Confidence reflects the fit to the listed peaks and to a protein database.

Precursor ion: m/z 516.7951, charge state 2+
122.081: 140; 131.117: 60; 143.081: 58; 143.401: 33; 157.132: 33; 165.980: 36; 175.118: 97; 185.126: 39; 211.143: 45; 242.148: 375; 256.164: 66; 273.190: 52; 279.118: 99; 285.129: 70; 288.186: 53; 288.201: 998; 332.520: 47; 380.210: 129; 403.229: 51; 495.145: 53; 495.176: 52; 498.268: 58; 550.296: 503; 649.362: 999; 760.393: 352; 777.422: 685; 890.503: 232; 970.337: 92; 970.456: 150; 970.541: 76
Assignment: AALQVFDLR
Certainty: 99%
PTMs: none
Elemental formula: C47H77N13O13
Cleavages seen: 7 of 8
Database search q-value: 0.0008
Protein match: WD domain, G-beta repeat-containing protein (SS50377_15792, V6LIJ3)
Protein's organism: Spironucleus salmonicida
Precursor neutral mass: 1031.576 Da
Annotated peaks: 143.081 = b2, 157.132 = internal AL-28, 175.118 = y1, 185.126 = internal AL, 242.148 = internal LQ, 256.164 = b3, 288.201 = y2, 380.210 = y6-18^2+, 403.229 = y3, 550.296 = y4, 649.362 = y5, 760.393 = y6-17, 777.422 = y6, 890.503 = y7

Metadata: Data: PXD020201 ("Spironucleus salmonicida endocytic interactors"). Derived from Spironucleus salmonicida. Sample conditions: extract: native anti-HA co-immunoprecipitation eluate. Protein cleavage by trypsin. The instrument was Orbitrap Fusion Lumos.